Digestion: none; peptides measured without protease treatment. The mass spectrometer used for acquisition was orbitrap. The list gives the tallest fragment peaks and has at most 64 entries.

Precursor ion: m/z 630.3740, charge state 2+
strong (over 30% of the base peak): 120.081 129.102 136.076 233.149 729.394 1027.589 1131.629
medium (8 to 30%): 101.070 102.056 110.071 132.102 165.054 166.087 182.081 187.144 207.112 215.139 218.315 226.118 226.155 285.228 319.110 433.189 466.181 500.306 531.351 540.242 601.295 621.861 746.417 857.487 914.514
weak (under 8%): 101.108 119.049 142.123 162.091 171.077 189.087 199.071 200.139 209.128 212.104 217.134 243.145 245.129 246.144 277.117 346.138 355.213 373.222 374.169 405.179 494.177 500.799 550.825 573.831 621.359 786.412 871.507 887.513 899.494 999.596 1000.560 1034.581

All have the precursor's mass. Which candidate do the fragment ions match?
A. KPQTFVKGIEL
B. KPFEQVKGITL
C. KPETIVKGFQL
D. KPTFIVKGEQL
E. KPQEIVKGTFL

Answer: B

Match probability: 99%
Peak assignments:
* 101.070 = Q immonium
* 101.108 = a_1
* 102.056 = E immonium
* 120.081 = F immonium
* 132.102 = y_1
* 209.128 = b_2-NH3
* 215.139 = y_2-H2O
* 217.134 = int(PF-CO)
* 226.155 = b_2
* 233.149 = y_2
* 245.129 = int(PF)
* 277.117 = int(FE)
* 355.213 = b_3-H2O
* 373.222 = b_3
* 374.169 = int(PFE)
* 405.179 = int(FEQ)
* 531.351 = y_5
* 601.295 = int(PFEQV)
* 621.359 = precursor-H2O 2+
* 621.861 = precursor-NH3 2+
* 729.394 = b_6
* 857.487 = b_7
* 887.513 = y_8
* 914.514 = b_8
* 999.596 = a_9
* 1027.589 = b_9
* 1034.581 = y_9
* 1131.629 = y_10